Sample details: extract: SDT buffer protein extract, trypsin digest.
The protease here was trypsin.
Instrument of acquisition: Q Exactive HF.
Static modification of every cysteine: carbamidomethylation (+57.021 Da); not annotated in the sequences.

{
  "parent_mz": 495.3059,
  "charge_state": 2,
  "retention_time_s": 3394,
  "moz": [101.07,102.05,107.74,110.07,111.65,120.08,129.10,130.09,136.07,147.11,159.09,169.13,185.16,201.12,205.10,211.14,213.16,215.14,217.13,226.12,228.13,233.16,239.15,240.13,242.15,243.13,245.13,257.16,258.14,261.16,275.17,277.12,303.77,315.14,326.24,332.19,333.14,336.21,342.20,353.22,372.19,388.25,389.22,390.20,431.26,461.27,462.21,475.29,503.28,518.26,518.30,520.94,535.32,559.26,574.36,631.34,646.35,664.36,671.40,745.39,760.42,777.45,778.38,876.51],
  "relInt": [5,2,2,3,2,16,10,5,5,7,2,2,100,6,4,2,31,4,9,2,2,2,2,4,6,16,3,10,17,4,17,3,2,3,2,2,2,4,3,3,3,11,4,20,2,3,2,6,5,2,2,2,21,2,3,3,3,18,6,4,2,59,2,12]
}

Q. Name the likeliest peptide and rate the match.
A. LVLEFLQK, almost certain, 99%

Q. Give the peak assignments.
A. a2+ at 185.16; y6+ at 777.45; b2+ at 213.16; y4+ at 535.32; int. LEF at 390.20; y5+ at 664.36; y2+ at 275.17; y2-NH3+ at 258.14; int. LE at 243.13; immonium F at 120.08; y7+ at 876.51; y3+ at 388.25; y1-H2O+ at 129.10; y2-H2O+ at 257.16; y1+ at 147.11; int. LQ at 242.15; int. LEFL at 503.28; y1-NH3+ at 130.09; immonium Q at 101.07; int. FL at 261.16; int. FLQ at 389.22; int. LE-CO at 215.14; y5-H2O+ at 646.35; int. EF at 277.12; int. VLE at 342.20; int. LEF-H2O at 372.19; y4-NH3+ at 518.30; y6-NH3+ at 760.42; int. FL-CO at 233.16; b3+ at 326.24; int. EFLQ at 518.26; immonium E at 102.05